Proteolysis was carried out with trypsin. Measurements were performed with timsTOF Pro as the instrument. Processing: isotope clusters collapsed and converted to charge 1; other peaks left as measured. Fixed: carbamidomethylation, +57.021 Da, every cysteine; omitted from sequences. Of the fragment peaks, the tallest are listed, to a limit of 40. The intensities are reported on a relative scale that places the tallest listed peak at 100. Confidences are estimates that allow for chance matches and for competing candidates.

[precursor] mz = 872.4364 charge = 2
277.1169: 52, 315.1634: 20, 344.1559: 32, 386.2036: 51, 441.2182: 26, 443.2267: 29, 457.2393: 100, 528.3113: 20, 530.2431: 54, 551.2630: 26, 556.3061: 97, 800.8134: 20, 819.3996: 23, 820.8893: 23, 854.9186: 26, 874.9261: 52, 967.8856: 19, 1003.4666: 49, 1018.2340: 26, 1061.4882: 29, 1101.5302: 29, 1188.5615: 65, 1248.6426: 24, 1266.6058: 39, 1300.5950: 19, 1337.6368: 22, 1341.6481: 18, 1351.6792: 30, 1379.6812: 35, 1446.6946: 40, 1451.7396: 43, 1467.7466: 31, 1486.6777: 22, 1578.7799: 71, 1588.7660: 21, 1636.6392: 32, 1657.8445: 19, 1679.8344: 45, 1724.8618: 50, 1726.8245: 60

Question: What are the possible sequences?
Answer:
1) ISNAAVSVNDHSALAQF | 0.99

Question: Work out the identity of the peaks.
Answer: 1101.5302 [y10], 551.2630 [y10^2], 1188.5615 [y11], 315.1634 [b3], 386.2036 [b4], 457.2393 [b5], 556.3061 [b6], 1266.6058 [b13], 1379.6812 [b14], 1578.7799 [b16], 277.1169 [y2-17], 1341.6481 [y13-17], 528.3113 [a6], 344.1559 [int(SNAA)]

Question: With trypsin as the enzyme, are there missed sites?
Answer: There are none.

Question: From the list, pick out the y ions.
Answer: y10 and y11.